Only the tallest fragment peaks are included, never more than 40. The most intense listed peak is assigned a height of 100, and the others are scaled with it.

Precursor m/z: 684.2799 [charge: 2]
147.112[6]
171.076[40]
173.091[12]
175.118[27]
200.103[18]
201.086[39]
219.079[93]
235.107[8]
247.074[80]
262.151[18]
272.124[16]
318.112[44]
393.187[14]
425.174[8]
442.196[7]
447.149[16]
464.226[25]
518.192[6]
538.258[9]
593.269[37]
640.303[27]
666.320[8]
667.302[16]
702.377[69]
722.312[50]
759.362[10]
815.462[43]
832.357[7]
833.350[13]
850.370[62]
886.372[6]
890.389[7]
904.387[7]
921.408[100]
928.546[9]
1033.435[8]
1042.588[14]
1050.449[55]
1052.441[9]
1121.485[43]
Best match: DMAEAQEEAMSR
Match confidence: 99%
Other contenders: none in contention
PTMs: none | Formula: C52H86N16O23S2 | Monoisotopic mass: 1366.5493 Da | Precursor mass error: -3.0 ppm | Backbone bonds with an ion: 10 of 11 | Precursor neutral mass: 1366.545 Da
Peak labels:
147.112[6] "?"
171.076[40] "?"
173.091[12] "internal AE-CO"
175.118[27] "y1"
200.103[18] "internal AQ"
201.086[39] "internal AE"
219.079[93] "a2"
235.107[8] "?"
247.074[80] "b2"
262.151[18] "y2"
272.124[16] "internal AEA"
318.112[44] "b3"
393.187[14] "y3"
425.174[8] "?"
442.196[7] "?"
447.149[16] "b4"
464.226[25] "y4"
518.192[6] "b5"
538.258[9] "?"
593.269[37] "y5"
640.303[27] "?"
666.320[8] "?"
667.302[16] "?"
702.377[69] "?"
722.312[50] "y6"
759.362[10] "?"
815.462[43] "?"
832.357[7] "y7-H2O"
833.350[13] "y7-NH3"
850.370[62] "y7"
886.372[6] "?"
890.389[7] "?"
904.387[7] "y8-NH3"
921.408[100] "y8"
928.546[9] "?"
1033.435[8] "?"
1042.588[14] "?"
1050.449[55] "y9"
1052.441[9] "?"
1121.485[43] "y10"

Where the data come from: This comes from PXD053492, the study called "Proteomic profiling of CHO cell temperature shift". Sampled organism(s): Cricetulus griseus. Cells were lysed in RIPA buffer with sonication, then digested with trypsin by semi-automated SP3. Peptides were separated by nano C18 reversed-phase LC with a 150 min gradient and analysed by Orbitrap DDA (top 20 HCD) in positive mode. Sample details: strain: CHO-K1 (monoclonal antibody producing); material: cells; medium: SFM-II; treatment: 37 °C (no shift). Proteolysis: trypsin. How were the spectra acquired? On Orbitrap Eclipse, using HCD.